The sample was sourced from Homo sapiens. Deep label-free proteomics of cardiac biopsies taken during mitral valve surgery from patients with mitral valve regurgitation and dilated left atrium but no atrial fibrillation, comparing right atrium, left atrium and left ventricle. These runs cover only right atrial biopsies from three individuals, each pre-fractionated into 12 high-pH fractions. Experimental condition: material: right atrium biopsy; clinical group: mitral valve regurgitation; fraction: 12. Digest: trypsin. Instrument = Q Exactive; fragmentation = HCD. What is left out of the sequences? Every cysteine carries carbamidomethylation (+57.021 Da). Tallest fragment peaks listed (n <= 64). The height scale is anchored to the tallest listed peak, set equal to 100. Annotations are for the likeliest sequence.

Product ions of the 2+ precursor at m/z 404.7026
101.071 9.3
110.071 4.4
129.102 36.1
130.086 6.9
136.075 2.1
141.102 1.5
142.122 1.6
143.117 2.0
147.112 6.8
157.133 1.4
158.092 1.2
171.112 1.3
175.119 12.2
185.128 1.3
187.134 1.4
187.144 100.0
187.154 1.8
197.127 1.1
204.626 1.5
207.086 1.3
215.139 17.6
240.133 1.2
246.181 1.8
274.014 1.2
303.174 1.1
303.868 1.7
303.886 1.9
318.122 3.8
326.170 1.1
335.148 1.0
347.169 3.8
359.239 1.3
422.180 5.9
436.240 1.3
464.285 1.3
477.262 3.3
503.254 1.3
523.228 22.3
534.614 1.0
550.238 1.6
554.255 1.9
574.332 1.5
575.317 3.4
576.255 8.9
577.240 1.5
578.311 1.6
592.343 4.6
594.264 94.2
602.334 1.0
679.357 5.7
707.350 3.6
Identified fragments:
ion	m/z
y1 +R	175.119
y2 +C	335.148
y3 +S	422.180
y4 +T	523.228
y5 +A	594.264
y6 +L	707.350
b2 +TL	215.139
y1-NH3	158.092
y2-NH3	318.122
y5-H2O	576.255
y5-NH3	577.240
b2-H2O	197.127
a2	187.144
internal LA-CO	157.133
internal LA	185.128
Rank 1: TLATSCR (confidence 0.99)
Theoretical neutral mass: 807.3909 Da
Explained intensity: 69%
Bonds covered: 6 of 6
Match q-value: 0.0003
Source protein: Phosphatidylinositol 3,4,5-trisphosphate 5-phosphatase 2 (INPPL1, O15357)
Measured neutral mass: 807.391 Da
Order taken from the database: none